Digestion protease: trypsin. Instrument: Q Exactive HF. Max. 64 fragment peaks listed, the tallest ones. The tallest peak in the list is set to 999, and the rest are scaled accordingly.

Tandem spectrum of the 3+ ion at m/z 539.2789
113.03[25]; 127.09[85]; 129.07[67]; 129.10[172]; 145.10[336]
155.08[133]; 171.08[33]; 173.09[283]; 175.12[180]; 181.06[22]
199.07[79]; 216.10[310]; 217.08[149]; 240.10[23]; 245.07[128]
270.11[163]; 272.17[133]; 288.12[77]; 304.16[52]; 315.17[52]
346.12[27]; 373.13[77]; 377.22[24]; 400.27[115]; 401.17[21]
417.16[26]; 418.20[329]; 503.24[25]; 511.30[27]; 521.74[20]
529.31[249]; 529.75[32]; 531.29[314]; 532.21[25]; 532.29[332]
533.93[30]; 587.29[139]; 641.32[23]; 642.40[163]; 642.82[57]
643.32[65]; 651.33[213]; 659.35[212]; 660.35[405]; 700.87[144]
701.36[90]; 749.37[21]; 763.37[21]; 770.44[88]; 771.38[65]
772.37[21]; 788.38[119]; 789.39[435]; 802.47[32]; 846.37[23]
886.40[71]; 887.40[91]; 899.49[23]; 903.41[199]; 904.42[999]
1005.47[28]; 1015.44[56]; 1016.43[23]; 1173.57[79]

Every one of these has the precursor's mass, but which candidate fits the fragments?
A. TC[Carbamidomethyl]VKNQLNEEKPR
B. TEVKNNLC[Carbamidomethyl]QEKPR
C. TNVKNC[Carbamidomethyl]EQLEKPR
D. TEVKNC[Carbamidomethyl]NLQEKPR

TNVKNC[Carbamidomethyl]EQLEKPR, candidate C. Counting the matched b and y ions gives 4 for A, 4 for B, 14 for C and 6 for D.

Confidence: 99%
Marked peaks:
175.12  y1
199.07  b2-NH3
216.10  b2
272.17  y2
315.17  b3
377.22  y6-NH3(2+)
400.27  y3
511.30  y4-H2O
521.74  y8-NH3(2+)
529.31  y4
587.29  y9(2+)
642.40  y5
642.82  y10-NH3(2+)
643.32  y10-NH3(2+)+i
651.33  y10(2+)
700.87  y11(2+)
749.37  y12-NH3(2+)
770.44  y6
846.37  b7
899.49  y7
1173.57  y9
Likely interfering peptide: ATDEQINER (2+), giving b2 173.09, b3 288.12, y2 304.16, b4 417.16, y3 418.20, y4 531.29, y5 659.35, y6 788.38, y7 903.41